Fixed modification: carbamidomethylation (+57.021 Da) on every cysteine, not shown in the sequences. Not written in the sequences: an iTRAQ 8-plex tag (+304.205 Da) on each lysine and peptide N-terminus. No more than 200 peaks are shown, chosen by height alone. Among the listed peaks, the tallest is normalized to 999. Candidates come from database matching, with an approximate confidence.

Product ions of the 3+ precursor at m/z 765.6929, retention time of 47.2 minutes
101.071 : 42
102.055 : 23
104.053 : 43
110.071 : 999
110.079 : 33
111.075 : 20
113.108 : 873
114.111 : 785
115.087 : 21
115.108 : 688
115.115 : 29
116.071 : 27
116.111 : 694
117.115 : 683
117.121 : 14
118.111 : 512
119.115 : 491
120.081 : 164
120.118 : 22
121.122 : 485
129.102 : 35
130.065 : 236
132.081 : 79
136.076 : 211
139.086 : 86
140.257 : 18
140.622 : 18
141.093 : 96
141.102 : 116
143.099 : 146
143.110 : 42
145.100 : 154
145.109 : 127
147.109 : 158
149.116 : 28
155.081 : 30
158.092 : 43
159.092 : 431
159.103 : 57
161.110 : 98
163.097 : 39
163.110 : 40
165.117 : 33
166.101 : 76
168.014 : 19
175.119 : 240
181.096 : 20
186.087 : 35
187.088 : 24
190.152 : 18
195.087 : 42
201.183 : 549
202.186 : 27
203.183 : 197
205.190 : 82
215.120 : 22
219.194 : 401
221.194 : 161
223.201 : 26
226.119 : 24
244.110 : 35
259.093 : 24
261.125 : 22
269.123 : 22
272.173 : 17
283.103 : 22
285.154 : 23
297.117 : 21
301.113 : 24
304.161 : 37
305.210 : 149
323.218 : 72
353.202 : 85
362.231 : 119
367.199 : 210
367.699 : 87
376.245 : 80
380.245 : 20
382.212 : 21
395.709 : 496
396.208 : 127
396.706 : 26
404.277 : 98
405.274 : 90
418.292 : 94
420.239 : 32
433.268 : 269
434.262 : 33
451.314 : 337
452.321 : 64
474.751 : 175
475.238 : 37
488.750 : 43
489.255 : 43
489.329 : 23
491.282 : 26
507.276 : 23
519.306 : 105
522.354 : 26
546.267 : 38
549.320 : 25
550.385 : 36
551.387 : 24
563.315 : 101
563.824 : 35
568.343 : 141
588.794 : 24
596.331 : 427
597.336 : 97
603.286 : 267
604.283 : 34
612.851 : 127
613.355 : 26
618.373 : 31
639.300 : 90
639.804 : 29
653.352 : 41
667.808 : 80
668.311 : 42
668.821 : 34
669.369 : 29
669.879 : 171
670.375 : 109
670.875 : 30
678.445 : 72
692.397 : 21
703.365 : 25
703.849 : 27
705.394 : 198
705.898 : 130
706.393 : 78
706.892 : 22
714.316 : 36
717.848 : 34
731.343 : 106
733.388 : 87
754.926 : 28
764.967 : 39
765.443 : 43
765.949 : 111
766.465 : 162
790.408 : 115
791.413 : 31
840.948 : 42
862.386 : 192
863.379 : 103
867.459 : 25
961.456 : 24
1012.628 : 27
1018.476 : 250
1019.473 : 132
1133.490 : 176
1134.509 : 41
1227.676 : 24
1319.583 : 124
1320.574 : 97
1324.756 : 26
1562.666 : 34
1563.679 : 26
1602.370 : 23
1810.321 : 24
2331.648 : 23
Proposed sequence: GAYHGWWDGVMQGAGNER [99%]
Modifications: only the fixed ones | Elemental formula: C94[13C]7H143N30[15N]O29S | Calculated monoisotopic mass: 2294.0594 Da | Error: -1.1 ppm | Explained intensity: 63% | Neutral mass: 2294.057 Da | Stretches of unproven order: A14-N16
Interpreted peaks: 101.071: Q immonium, 102.055: E immonium, 104.053: M immonium, 110.071: H immonium, 111.075: H immonium M+1, 113.108: tag reporter, 114.111: tag reporter, 115.108: tag reporter, 115.115: tag reporter, 116.111: tag reporter, 117.115: tag reporter, 117.121: tag reporter, 118.111: tag reporter, 119.115: tag reporter, 120.118: tag reporter, 121.122: tag reporter, 136.076: Y immonium, 158.092: y1-NH3, 159.092: W immonium, 175.119: y1, 186.087: internal-QG, 195.087: internal-HG, 283.103: internal-GNE-H2O, 301.113: internal-GNE, 304.161: y2, 305.210: whole tag, 362.231: b1, 367.199: b4^2+, 367.699: b4^2+ M+1, 395.709: b5^2+, 396.208: b5^2+ M+1, 396.706: b5^2+ M+2, 405.274: a2, 433.268: b2, 488.750: b6^2+, 489.255: b6^2+ M+1, 546.267: y5, 568.343: a3, 596.331: b3, 597.336: b3 M+1, 603.286: y6, 639.300: b8^2+, 639.804: b8^2+ M+1, 667.808: b9^2+, 668.311: b9^2+ M+1, 705.394: a4, 706.393: a4 M+1, 714.316: y7-NH3, 731.343: y7, 733.388: b4, 790.408: b5, 791.413: b5 M+1, 862.386: y8, 961.456: y9, 1018.476: y10, 1019.473: y10 M+1, 1133.490: y11, 1319.583: y12, 1562.666: y14, 1563.679: y14 M+1

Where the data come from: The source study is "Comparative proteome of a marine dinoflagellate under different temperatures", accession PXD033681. The biological material was derived from Prorocentrum donghaiense. Sample details: material: cells; medium: K medium in filtered seawater (30 psu); itraq mix: 19, 22, 25 and 28 °C, two biological replicates each. Proteins were proteolysed with trypsin. MS instrument: Q Exactive | fragmentation: HCD.